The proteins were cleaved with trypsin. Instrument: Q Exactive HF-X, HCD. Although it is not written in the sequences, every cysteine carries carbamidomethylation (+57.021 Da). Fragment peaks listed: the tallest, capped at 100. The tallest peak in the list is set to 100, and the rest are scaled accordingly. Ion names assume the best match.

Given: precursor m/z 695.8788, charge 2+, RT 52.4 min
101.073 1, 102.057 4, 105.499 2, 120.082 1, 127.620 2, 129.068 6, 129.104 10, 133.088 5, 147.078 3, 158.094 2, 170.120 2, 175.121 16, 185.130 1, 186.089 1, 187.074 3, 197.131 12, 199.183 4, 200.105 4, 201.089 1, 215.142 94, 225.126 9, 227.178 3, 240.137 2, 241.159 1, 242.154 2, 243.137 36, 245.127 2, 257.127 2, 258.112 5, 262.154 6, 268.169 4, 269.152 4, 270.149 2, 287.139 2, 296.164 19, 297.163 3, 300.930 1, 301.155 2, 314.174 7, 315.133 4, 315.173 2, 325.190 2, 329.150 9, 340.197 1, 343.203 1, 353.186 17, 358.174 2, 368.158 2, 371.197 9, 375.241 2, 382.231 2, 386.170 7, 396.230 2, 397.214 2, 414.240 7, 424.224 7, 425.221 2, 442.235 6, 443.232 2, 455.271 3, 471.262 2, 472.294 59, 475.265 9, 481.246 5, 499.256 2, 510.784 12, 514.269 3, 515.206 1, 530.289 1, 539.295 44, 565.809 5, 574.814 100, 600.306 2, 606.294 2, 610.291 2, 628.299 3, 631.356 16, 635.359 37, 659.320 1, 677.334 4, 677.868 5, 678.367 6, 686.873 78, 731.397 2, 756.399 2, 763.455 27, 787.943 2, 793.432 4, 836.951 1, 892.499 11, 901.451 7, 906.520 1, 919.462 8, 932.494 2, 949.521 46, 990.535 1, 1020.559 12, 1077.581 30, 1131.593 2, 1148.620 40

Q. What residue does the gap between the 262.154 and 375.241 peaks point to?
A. Between the peaks lies a gap of 113.087, matching leucine or isoleucine (L/I), for which the residue mass is 113.084.

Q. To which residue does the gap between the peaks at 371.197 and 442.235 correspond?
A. Gap 71.038: alanine (A), residue mass 71.037.

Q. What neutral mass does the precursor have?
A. A neutral mass of 1389.743 Da follows from (m/z − 1.00728) × 2.

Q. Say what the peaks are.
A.
175.12 y1
262.15 y2
375.24 y3
472.29 y4
635.36 y5
763.46 y6
382.23 y6++
892.50 y7
949.52 y8
475.27 y8++
1020.56 y9
510.78 y9++
1077.58 y10
539.30 y10++
1148.62 y11
574.81 y11++
631.36 y12++
243.14 b2
314.17 b3
371.20 b4
442.24 b5
499.26 b6
628.30 b7
756.40 b8
919.46 b9
158.09 y1-NH3
245.13 y2-NH3
455.27 y4-NH3
932.49 y8-NH3
530.29 y10-H2O++
1131.59 y11-NH3
565.81 y11-H2O++
225.13 b2-H2O
296.16 b3-H2O
353.19 b4-H2O
424.22 b5-H2O
481.25 b6-H2O
610.29 b7-H2O
901.45 b9-H2O
600.31 b12-NH3++
102.06 a1
215.14 a2
343.20 a4
414.24 a5
471.26 a6
686.87 prec-H2O++
101.07 internal-AG-CO
129.07 internal-AG
185.13 internal-IA
186.09 internal-GAG
187.07 internal-GE
200.11 internal-AGA
242.15 internal-IAG
257.13 internal-AGAG
258.11 internal-AGE
315.13 internal-GAGE
315.17 internal-GEK

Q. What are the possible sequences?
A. EIAGAGEKYPLSR
Certainty: 0.99

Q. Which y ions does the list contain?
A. y1, y2, y3, y4, y5, y6, y7, y8, y9, y10, y11 and y12.

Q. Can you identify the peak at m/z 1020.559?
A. m/z 1020.559 is assigned as y9, that is, the last 9 residues (AGEKYPLSR), charge 1+.

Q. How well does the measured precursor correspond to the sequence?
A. From the calculated m/z, 695.8699, an error of +12.8 ppm follows.

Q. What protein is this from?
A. Aldehyde-alcohol dehydrogenase (adhE, A0AAW9JXB7, Carnobacterium maltaromaticum), residues 337 to 349.